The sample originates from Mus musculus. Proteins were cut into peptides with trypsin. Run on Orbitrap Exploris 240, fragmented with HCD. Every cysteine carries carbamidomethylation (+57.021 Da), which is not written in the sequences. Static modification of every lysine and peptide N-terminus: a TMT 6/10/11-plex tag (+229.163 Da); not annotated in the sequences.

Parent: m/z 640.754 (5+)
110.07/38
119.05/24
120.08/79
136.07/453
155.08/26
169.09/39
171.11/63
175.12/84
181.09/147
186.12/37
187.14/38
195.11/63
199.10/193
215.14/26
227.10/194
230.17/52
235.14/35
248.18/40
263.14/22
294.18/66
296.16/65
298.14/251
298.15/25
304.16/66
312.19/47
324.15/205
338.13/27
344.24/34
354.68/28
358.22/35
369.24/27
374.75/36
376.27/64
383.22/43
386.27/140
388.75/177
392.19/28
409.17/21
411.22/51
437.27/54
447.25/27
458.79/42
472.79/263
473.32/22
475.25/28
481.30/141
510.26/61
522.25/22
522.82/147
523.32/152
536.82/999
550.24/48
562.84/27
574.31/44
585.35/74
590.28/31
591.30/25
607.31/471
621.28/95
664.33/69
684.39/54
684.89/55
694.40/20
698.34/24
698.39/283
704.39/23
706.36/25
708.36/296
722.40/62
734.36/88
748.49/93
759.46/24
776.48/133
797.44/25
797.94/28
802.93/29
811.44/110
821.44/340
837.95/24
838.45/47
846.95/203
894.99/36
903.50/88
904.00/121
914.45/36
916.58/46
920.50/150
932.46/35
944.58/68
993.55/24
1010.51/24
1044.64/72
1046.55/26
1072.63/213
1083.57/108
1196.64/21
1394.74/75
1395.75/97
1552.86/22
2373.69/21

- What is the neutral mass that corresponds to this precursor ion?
  3198.734 Da = 5 × (m/z − 1.00728).

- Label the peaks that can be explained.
  136.07 immonium Y, 169.09 int(PA), 171.11 int(PT-28), 175.12 y1, 181.09 int(PT-18), 187.14 int(TI-28), 195.11 int(PP), 199.10 int(PT), 215.14 int(TI), 227.10 int(PE), 230.17 intact tag, 235.14 int(YV-28), 263.14 int(YV), 294.18 int(PPV), 298.14 int(PEA), 304.16 y5(2+), 312.19 int(LPT), 324.15 int(PPE), 354.68 y6(2+), 383.22 int(ALPT), 386.27 b1, 388.75 b5(2+), 392.19 y3-17, 411.22 int(PEAL), 437.27 b6(2+), 472.79 b7(2+), 475.25 int(PTIY), 510.26 y4, 536.82 b8(2+), 550.24 int(PPEPE), 574.31 int(PTIYV), 585.35 b9(2+), 590.28 y5-17, 607.31 y5, 621.28 int(PPEPEA), 698.39 b11(2+), 708.36 y6, 748.49 a5, 759.46 b5-17, 776.48 b5, 811.44 b13(2+), 821.44 y7, 837.95 b14-18(2+), 838.45 b14-17(2+), 846.95 b14(2+), 894.99 b15-17(2+), 903.50 b15(2+), 904.00 b15(2+) isotope, 916.58 a7, 920.50 y8, 944.58 b7, 993.55 b17-18(2+), 1044.64 a8, 1072.63 b8, 1083.57 y9, 1196.64 y10, 1394.74 y12, 1395.75 y12 isotope

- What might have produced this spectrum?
  RPPPVPAQPPEPEALPTIYVITPTYAR
Estimated confidence: 0.99